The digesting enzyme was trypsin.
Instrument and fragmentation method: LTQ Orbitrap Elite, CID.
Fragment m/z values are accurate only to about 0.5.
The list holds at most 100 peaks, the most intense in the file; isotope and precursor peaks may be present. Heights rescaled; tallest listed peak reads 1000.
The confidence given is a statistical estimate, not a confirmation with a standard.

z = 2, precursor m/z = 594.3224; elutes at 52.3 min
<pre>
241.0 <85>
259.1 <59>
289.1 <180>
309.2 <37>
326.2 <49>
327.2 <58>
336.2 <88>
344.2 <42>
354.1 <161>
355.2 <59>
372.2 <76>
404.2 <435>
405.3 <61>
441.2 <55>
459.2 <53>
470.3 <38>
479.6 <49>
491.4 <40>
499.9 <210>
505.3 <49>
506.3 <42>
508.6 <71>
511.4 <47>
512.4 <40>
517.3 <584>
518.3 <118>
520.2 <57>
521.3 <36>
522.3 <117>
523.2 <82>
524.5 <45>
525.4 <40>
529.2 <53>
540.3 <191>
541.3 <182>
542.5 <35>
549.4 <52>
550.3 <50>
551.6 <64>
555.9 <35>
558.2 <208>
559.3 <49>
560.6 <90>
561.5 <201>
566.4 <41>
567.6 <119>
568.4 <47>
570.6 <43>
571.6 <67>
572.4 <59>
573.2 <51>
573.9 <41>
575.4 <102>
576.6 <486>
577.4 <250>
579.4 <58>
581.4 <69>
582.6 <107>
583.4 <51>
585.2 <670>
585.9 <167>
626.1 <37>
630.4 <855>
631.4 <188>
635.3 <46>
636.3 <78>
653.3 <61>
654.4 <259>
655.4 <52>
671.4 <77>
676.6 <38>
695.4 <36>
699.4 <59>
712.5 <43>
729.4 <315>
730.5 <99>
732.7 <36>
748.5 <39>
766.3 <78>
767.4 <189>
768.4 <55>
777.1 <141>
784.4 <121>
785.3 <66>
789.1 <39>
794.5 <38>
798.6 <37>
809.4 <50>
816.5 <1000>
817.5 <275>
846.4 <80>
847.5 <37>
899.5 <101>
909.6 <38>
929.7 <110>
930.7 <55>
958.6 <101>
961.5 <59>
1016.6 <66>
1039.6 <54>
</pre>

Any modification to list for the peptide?
None to report.

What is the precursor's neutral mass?
Using (m/z − 1.00728) × 2, the mass is 1186.630 Da.

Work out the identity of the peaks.
- y2, 289.1
- y3, 404.2
- y4, 517.3
- y5, 630.4
- y6, 729.4
- y7, 816.5
- y8, 929.7
- y9, 1016.6
- b3, 259.1
- b4, 372.2
- b5, 459.2
- b6, 558.2
- b7, 671.4
- b8, 784.4
- b9, 899.5
- y9-H2O^2, 499.9
- b3-H2O, 241.0
- b4-H2O, 354.1
- b5-H2O, 441.2
- b6-H2O, 540.3
- b7-H2O, 653.3
- b7-NH3, 654.4
- b8-NH3, 767.4
- a4, 344.2
- parent-H2O^2, 585.2
- y3 13C, 405.3
- y4 13C, 518.3
- b6 13C, 559.3
- y5 13C, 631.4
- b7-NH3 13C, 655.4
- y6 13C, 730.5
- b8-NH3 13C, 768.4
- b8 13C, 785.3
- y7 13C, 817.5
- y8 13C, 930.7

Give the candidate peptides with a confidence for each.
GNSISVILDNR (firm)

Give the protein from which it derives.
Indolepyruvate oxidoreductase subunit IorA (iorA, A0AAX3GY19), residues 434 to 444.

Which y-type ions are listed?
y2, y3, y4, y5, y6, y7, y8 and y9.

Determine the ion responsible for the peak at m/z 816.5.
Identity of m/z 816.5: y7 - the last 7 residues (SVILDNR), charge 1+.

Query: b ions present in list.
b3, b4, b5, b6, b7, b8 and b9.